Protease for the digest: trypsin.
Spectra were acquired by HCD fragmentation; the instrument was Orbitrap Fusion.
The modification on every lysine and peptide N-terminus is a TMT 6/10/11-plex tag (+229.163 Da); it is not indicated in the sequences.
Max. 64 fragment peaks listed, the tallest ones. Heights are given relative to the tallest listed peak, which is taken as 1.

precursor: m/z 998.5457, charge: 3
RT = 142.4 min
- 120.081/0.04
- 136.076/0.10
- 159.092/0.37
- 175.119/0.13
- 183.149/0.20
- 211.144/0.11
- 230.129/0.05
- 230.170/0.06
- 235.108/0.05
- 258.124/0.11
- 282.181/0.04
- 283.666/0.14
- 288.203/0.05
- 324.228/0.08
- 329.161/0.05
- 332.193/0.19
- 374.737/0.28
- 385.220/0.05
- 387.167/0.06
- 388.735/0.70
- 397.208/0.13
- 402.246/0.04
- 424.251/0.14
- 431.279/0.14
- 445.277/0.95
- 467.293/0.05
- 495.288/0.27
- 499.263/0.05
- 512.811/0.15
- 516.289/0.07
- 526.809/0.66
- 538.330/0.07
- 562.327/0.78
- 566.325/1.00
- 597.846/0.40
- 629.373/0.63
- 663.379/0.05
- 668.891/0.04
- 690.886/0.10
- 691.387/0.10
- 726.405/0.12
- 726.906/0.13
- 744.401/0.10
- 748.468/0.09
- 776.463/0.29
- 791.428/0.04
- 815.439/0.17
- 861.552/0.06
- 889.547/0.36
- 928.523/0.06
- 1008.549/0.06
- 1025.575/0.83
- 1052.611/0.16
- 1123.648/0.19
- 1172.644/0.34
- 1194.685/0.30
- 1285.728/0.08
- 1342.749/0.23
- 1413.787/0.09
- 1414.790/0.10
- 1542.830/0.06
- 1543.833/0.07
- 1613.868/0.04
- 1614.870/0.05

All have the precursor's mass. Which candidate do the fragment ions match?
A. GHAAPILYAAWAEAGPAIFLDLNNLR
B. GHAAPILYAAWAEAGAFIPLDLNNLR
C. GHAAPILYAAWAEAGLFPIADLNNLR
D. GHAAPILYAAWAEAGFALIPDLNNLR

C
Matched fragment ions of the b and y series: 29 for A, 29 for B, 33 for C and 29 for D.

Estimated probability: 0.99
Annotated peaks:
y1	175.119
y2	288.203
y3	402.246
y4	516.289
y5	629.373
y6	744.401
y7	815.439
y8	928.523
y9	1025.575
y10	1172.644
y11	1285.728
y12	1342.749
y13	1413.787
y14	1542.830
y15	1613.868
b2	424.251
b3	495.288
b4	566.325
b4(2+)	283.666
b5	663.379
b5(2+)	332.193
b6	776.463
b6(2+)	388.735
b7	889.547
b7(2+)	445.277
b8	1052.611
b8(2+)	526.809
b9	1123.648
b9(2+)	562.327
b10	1194.685
b10(2+)	597.846
b11(2+)	690.886
b12(2+)	726.405
y3-NH3	385.220
y4-NH3	499.263
y9-NH3	1008.549
a3	467.293
a4	538.330
a6	748.468
a7	861.552
int PI-CO	183.149
int PI	211.144
int AW-CO	230.129
int YA	235.108
int AW	258.124
int API	282.181
int PIL	324.228
int AAW	329.161
int WAE	387.167
int PIAD	397.208
imm. F	120.081
imm. Y	136.076
imm. W	159.092
intact tag	230.170
b11(2+)+i	691.387
b12(2+)+i	726.906
y13+i	1414.790
y14+i	1543.833
y15+i	1614.870